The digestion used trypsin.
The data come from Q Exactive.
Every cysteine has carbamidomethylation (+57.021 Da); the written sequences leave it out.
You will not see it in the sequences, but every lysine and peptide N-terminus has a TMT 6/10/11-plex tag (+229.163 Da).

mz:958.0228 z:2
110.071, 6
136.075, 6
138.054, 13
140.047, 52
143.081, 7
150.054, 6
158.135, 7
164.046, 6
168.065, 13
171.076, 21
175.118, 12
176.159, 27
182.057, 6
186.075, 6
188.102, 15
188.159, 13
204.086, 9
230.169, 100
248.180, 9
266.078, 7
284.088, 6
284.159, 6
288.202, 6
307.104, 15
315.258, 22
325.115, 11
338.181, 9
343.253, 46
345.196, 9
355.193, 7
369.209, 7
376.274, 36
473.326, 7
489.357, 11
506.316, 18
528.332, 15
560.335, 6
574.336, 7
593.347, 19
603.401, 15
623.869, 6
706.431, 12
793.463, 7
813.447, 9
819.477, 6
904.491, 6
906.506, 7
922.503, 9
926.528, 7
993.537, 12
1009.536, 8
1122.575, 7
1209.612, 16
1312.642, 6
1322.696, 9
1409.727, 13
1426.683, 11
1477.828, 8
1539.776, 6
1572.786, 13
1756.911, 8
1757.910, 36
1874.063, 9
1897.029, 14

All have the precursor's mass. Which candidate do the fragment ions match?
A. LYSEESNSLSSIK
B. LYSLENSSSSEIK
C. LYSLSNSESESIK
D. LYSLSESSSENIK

Option D.

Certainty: 0.99
Fragment annotation:
imm. Y	136.075
intact tag	230.169
a1	315.258
b1	343.253
y1	376.274
y2	489.357
b2	506.316
b3	593.347
y3	603.401
b4	706.431
b5	793.463
y5	819.477
b6-H2O	904.491
y6	906.506
b6	922.503
y7	993.537
b7	1009.536
y8	1122.575
y9	1209.612
b10	1312.642
y10	1322.696
y11	1409.727
b11	1426.683
b12	1539.776
y12	1572.786